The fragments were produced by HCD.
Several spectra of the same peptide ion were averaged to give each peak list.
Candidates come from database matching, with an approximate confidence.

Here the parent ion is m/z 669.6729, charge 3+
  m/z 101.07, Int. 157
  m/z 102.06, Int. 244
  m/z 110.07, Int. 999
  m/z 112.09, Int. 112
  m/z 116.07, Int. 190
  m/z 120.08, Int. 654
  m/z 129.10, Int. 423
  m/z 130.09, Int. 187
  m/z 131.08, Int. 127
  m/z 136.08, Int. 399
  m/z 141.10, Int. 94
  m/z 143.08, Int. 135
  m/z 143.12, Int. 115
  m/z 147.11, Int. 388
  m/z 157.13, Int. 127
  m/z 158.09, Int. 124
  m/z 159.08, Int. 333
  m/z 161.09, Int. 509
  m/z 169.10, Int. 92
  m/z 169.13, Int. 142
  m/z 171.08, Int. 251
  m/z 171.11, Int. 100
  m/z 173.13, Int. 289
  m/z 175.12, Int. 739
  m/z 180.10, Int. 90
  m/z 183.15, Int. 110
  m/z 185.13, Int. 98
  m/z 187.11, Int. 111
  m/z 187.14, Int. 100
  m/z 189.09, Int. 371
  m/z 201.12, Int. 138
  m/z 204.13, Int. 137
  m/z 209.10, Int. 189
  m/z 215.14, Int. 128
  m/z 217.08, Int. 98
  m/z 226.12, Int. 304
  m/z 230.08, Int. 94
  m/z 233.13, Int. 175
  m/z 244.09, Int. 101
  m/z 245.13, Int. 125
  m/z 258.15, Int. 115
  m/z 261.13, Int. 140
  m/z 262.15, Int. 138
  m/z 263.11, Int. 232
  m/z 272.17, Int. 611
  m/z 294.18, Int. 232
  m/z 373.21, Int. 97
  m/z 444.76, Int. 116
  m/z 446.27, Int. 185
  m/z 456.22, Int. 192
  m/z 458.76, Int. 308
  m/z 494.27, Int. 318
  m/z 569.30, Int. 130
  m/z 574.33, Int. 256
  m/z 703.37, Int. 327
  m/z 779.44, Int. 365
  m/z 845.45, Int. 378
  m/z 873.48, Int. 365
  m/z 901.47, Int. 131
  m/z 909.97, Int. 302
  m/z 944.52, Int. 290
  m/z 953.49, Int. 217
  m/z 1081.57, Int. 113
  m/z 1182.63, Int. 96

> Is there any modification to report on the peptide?
Negative.

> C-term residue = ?
Arginine [R].

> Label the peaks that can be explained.
175.12: y1
262.15: y2
446.27: y4
574.33: y5
703.37: y6
873.48: y8
944.52: y9
1081.57: y10
1182.63: y11
845.45: y15 2+
909.97: y16 2+
953.49: y17 2+
189.09: b2
158.09: y1-NH3
245.13: y2-NH3
171.08: b2-H2O
161.09: a2
143.12: internal GI-CO
157.13: internal AI-CO
171.11: internal GI
173.13: internal IS-CO
185.13: internal AI
201.12: internal IS
209.10: internal HA
217.08: internal SE
101.07: imm. Q
102.06: imm. E
110.07: imm. H
112.09: imm. R-NH3
120.08: imm. F

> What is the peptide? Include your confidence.
TSEGFFRTHAGIEQAISR
Confidence: 0.99

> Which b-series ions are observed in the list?
b2.

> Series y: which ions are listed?
y1, y2, y4, y5, y6, y8, y9, y10, y11, y15, y16 and y17.

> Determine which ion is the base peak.
Peak at m/z 110.07, assigned imm. H: the immonium ion of histidine.